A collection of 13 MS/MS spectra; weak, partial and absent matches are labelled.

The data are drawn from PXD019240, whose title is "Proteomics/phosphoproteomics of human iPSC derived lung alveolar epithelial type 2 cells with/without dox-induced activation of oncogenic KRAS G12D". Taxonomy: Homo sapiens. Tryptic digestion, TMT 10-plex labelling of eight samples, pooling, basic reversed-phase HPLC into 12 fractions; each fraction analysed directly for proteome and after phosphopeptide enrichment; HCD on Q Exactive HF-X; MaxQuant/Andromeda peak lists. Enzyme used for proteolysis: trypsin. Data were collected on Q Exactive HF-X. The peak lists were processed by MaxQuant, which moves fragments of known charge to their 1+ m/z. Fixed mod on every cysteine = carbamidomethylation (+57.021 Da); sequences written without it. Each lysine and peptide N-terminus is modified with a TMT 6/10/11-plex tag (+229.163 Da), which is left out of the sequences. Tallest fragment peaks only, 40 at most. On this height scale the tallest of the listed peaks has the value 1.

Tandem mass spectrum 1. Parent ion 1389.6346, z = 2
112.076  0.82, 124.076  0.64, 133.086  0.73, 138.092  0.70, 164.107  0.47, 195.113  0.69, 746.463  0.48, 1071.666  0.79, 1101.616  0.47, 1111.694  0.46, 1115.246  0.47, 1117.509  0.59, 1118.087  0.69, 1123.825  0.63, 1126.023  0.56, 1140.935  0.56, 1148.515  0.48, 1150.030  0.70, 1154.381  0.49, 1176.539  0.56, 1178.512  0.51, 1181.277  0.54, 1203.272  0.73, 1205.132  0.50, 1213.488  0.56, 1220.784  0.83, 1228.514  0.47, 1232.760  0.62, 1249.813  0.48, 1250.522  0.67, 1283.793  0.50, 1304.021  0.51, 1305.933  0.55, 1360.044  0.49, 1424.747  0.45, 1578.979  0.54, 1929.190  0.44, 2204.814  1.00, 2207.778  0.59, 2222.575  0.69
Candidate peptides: none found
Precursor neutral mass: 2777.255 Da

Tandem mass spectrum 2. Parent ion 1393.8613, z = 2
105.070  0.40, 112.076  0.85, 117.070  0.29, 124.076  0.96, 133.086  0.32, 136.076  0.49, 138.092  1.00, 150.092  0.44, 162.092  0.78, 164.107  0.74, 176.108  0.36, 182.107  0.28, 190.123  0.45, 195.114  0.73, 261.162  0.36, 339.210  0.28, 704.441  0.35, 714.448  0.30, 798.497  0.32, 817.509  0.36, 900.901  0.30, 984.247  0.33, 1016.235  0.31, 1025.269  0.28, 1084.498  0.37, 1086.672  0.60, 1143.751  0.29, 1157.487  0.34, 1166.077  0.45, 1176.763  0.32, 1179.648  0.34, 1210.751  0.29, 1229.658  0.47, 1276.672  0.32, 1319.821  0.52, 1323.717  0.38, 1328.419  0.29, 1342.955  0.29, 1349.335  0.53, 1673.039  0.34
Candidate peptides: unidentified
Precursor neutral mass: 2785.708 Da

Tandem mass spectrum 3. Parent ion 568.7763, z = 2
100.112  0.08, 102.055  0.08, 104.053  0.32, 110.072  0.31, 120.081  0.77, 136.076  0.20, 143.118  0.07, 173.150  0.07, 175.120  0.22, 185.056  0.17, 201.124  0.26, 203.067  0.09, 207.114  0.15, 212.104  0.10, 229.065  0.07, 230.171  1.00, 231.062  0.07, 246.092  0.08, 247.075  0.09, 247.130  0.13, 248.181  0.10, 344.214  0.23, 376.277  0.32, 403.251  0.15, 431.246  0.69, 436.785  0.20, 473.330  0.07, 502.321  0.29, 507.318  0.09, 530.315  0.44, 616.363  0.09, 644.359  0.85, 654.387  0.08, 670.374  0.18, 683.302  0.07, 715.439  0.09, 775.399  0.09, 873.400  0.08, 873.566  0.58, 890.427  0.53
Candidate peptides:
  NSVNMDLD (0.80)
Precursor neutral mass: 1135.538 Da
Assigned peaks: 247.130 [y(2)] | 344.214 [b(1)] | 431.246 [b(2)] | 530.315 [b(3)] | 644.359 [b(4)] | 775.399 [b(5)] | 890.427 [b(6)] | 873.400 [b(6)-NH3] | 403.251 [a(2)] | 502.321 [a(3)] | 616.363 [a(4)] | 104.053 [immonium M] | 230.171 [tag ion]

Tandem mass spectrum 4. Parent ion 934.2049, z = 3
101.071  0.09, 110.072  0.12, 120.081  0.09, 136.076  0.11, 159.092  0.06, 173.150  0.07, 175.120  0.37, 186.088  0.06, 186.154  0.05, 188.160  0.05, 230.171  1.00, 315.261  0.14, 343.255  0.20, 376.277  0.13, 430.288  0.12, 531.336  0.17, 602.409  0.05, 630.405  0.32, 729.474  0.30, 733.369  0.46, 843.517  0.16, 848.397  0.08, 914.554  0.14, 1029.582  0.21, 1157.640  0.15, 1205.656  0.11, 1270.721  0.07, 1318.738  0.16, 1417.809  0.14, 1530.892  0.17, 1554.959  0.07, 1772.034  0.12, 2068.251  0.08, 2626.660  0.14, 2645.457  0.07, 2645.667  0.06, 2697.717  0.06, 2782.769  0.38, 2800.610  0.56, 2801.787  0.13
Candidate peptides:
  LSTVVNADQILVIKDGCIVER (0.99)
PTMs: only the fixed ones
Calculated mass: 2799.5934 Da
Precursor neutral mass: 2799.593 Da
Assigned peaks: 175.120 [y(1)] | 733.369 [y(6)] | 848.397 [y(7)] | 1205.656 [y(8)] | 1318.738 [y(9)] | 1417.809 [y(10)] | 1530.892 [y(11)] | 1772.034 [y(13)] | 343.255 [b(1)] | 430.288 [b(2)] | 531.336 [b(3)] | 630.405 [b(4)] | 729.474 [b(5)] | 843.517 [b(6)] | 914.554 [b(7)] | 1029.582 [b(8)] | 1157.640 [b(9)] | 1270.721 [b(10)] | 2068.251 [b(15)] | 315.261 [a(1)] | 602.409 [a(4)] | 2800.610 [precursor] | 186.088 [internal-NA] | 101.071 [immonium Q] | 230.171 [tag ion]

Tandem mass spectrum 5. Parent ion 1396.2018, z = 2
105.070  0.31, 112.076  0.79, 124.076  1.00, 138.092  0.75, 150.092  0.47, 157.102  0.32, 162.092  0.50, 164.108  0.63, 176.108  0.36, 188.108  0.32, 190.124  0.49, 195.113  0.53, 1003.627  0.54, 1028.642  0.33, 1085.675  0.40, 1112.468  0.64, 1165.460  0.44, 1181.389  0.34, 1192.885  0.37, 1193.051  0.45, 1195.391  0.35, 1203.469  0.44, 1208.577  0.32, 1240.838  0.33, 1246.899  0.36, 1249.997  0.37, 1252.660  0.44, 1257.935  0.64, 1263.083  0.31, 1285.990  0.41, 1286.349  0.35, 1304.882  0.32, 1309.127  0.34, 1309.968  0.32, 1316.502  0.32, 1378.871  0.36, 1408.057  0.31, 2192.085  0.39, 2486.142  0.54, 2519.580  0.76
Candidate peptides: unassigned
Precursor neutral mass: 2790.389 Da

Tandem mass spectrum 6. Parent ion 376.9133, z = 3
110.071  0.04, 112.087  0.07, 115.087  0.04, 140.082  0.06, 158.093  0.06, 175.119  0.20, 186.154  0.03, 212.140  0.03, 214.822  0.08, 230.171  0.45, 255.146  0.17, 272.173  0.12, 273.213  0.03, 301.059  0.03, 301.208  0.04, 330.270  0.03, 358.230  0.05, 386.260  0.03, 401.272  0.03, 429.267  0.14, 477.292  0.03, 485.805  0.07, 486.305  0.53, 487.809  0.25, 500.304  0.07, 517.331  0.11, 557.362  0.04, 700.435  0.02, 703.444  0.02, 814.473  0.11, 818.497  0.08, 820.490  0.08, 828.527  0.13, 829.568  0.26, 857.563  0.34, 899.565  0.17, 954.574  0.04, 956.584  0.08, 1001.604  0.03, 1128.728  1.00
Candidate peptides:
  AGAAKPR (0.90)
PTMs: only the fixed ones
Calculated mass: 1127.7181 Da
Precursor neutral mass: 1127.718 Da
Assigned peaks: 175.119 [y(1)] | 272.173 [y(2)] | 386.260 [y(5) 2+] | 828.527 [y(6)] | 301.208 [b(1)] | 358.230 [b(2)] | 429.267 [b(3)] | 500.304 [b(4)] | 857.563 [b(5)] | 158.093 [y(1)-NH3] | 255.146 [y(2)-NH3] | 273.213 [a(1)] | 401.272 [a(3)] | 829.568 [a(5)] | 1128.728 [precursor] | 557.362 [internal-GAAK] | 112.087 [immonium R-NH3] | 230.171 [tag ion]

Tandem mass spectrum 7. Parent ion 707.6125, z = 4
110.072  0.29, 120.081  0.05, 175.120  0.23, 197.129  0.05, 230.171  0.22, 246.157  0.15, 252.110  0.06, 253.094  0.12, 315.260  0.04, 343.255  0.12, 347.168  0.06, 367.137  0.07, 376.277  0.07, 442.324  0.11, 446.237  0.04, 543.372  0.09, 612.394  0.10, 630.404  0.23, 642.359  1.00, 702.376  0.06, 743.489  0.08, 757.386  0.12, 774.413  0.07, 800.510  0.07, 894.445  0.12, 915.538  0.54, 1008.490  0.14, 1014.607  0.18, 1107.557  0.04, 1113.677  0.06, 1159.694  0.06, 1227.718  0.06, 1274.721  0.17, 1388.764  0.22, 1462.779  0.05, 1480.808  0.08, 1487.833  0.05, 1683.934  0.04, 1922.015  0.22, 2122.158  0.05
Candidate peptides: no reliable match
Precursor neutral mass: 2826.421 Da

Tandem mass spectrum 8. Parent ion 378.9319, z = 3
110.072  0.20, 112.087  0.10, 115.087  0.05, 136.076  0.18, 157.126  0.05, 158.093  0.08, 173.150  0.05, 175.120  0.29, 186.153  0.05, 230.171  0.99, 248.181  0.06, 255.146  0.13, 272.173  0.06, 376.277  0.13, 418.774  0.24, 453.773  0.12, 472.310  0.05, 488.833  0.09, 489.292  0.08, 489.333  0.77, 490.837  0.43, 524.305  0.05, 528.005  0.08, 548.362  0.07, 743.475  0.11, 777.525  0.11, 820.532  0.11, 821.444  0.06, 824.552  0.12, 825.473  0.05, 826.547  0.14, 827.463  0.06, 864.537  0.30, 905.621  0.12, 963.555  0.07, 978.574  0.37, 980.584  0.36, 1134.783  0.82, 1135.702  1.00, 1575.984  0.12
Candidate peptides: none found
Precursor neutral mass: 1133.774 Da

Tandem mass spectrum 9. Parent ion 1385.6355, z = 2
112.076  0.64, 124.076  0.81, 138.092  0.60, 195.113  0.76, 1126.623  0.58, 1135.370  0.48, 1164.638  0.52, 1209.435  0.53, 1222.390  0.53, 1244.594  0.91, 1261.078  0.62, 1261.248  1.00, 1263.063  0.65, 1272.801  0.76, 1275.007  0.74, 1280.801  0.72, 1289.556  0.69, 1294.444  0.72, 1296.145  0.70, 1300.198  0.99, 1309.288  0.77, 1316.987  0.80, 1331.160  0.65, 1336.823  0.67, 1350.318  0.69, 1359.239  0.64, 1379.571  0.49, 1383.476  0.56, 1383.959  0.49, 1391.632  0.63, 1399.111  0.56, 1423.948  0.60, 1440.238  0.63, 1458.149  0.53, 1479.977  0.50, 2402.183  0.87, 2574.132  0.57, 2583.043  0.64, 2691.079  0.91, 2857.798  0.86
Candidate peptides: unknown
Precursor neutral mass: 2769.256 Da

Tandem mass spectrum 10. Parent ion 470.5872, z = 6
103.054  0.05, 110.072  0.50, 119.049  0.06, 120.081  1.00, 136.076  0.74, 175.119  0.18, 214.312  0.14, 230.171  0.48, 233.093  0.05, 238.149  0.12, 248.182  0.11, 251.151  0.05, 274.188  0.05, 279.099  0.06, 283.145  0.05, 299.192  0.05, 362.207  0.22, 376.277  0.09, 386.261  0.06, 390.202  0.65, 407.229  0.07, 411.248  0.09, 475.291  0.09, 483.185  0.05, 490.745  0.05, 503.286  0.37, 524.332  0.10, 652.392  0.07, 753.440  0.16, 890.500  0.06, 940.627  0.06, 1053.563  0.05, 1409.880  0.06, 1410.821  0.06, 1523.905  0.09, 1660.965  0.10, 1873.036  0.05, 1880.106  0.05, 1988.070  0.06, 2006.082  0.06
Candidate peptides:
  CIFYDTEHLKYHTQIHVR (0.99)
PTMs: only the fixed ones
Calculated mass: 2817.4790 Da
Precursor neutral mass: 2817.480 Da
Assigned peaks: 175.119 [y(1)] | 274.188 [y(2)] | 411.248 [y(3)] | 524.332 [y(4)] | 652.392 [y(5)] | 753.440 [y(6)] | 890.500 [y(7)] | 1053.563 [y(8)] | 1410.821 [y(9)] | 1523.905 [y(10)] | 1660.965 [y(11)] | 2006.082 [y(14)] | 390.202 [b(1)] | 503.286 [b(2)] | 1873.036 [y(13)-H2O] | 1988.070 [y(14)-H2O] | 362.207 [a(1)] | 475.291 [a(2)] | 251.151 [internal-HL] | 279.099 [internal-YD] | 483.185 [internal-DTEH] | 110.072 [immonium H] | 120.081 [immonium F] | 136.076 [immonium Y] | 230.171 [tag ion]

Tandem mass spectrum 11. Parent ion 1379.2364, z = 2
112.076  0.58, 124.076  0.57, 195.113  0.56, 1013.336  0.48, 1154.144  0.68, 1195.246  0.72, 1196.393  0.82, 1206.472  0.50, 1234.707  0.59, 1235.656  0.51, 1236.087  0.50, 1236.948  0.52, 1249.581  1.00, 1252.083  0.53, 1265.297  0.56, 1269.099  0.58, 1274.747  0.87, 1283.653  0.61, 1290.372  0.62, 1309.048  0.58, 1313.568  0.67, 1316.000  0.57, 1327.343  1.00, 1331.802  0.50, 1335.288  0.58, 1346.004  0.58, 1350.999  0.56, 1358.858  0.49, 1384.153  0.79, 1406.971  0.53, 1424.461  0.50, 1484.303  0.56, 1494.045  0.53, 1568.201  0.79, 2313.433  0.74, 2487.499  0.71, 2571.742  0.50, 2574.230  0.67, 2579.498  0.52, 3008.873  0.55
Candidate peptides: no peptide assigned
Precursor neutral mass: 2756.458 Da

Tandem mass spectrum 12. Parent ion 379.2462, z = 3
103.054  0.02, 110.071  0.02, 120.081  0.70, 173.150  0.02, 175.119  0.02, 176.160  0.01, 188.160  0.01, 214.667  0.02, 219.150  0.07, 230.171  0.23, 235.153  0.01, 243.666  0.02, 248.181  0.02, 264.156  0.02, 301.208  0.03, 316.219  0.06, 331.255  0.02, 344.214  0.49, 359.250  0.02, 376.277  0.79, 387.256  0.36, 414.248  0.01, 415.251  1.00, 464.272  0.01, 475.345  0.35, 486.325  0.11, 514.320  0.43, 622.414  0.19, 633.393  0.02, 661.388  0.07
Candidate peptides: none found
Precursor neutral mass: 1134.717 Da

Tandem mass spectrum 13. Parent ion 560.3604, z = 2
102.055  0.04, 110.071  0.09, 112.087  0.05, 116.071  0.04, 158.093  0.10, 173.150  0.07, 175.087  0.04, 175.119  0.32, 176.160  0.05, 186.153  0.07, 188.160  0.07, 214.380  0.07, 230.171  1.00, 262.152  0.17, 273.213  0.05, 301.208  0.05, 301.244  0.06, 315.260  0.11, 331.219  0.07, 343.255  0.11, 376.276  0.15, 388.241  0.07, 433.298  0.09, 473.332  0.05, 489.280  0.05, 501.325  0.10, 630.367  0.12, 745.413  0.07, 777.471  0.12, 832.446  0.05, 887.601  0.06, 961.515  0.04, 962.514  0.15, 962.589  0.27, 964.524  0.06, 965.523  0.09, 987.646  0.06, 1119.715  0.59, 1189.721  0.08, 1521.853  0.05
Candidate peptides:
  ITGSVGK (0.35)
Precursor neutral mass: 1118.706 Da
Assigned peaks: 376.276 [y(1)] | 433.298 [y(2)] | 777.471 [y(6)] | 343.255 [b(1)] | 501.325 [b(3)] | 315.260 [a(1)] | 473.332 [a(3)] | 1119.715 [precursor] | 230.171 [tag ion]